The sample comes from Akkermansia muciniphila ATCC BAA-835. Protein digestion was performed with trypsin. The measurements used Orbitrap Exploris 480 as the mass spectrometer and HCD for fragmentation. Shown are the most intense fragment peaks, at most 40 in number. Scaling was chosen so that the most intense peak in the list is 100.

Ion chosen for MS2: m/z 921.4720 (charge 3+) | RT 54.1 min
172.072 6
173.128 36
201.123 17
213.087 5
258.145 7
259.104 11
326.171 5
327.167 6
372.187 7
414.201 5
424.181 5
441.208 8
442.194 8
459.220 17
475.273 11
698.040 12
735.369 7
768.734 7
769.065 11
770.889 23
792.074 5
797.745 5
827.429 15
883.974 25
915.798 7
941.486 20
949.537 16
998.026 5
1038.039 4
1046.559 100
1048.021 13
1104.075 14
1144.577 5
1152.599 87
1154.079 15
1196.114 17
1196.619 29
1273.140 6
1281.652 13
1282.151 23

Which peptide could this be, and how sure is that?
SLGNSPDPLDLIANYGADGLRFGLMR
Assignment confidence: 0.99
Alternative assignments: nothing close

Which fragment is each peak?
172.072 internal GN, 173.128 a2, 201.123 b2, 213.087 internal PD, 258.145 b3, 259.104 internal GNS, 326.171 internal DPL, 372.187 b4, 441.208 b5-H2O, 442.194 b5-NH3, 459.220 b5, 475.273 y8^2, 735.369 y13^2, 770.889 y14^2, 827.429 y15^2, 883.974 y16^2, 915.798 prec-NH3^3, 941.486 y17^2, 949.537 y8, 998.026 y18^2, 1038.039 y19-NH3^2, 1046.559 y19^2, 1104.075 y20^2, 1152.599 y21^2, 1196.114 y22^2, 1196.619 y22^2 isotope, 1273.140 y24-NH3^2, 1281.652 y24^2, 1282.151 y24^2 isotope

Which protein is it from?
Valine--tRNA ligase (valS, B2UMS7), residues 537 to 562.

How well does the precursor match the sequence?
From the calculated m/z, 921.4692, an error of +3.0 ppm follows.